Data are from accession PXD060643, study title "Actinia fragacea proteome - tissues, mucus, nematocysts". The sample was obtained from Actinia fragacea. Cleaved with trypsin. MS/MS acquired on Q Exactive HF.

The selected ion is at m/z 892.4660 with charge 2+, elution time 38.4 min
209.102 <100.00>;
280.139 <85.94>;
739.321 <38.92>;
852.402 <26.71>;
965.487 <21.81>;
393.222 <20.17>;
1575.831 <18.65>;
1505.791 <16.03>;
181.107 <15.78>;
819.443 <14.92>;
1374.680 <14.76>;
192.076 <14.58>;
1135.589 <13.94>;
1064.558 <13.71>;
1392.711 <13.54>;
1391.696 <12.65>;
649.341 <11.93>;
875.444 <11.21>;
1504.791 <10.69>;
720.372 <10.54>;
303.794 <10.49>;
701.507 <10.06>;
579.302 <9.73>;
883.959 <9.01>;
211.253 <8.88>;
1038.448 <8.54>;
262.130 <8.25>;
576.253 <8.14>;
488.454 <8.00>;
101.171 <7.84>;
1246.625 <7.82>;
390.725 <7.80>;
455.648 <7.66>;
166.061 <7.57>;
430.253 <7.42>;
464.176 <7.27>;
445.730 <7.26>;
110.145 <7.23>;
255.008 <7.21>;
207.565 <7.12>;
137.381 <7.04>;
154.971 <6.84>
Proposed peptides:
  AHAIQQAVLLGYNEEK: 0.90
Elemental formula: C79H126N22O25
Precursor mass error: -5.0 ppm
Intensity explained: 74%
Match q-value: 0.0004
Neutral mass: 1782.917 Da
Stretches of unproven order: A1-H2, G11-K16
Peak labels: y6 = 739.321 | y7 = 852.402 | y8 = 965.487 | y9 = 1064.558 | y10 = 1135.589 | y12 = 1391.696 | y13 = 1504.791 | y14 = 1575.831 | b2 = 209.102 | b3 = 280.139 | b4 = 393.222 | b6 = 649.341 | b7 = 720.372 | b8 = 819.443 | y11-NH3 = 1246.625 | y12-NH3 = 1374.680 | b3-H2O = 262.130 | a2 = 181.107 | precursor-NH3^2+ = 883.959 | int(GYNE) = 464.176 | y12 13C = 1392.711 | y13 13C = 1505.791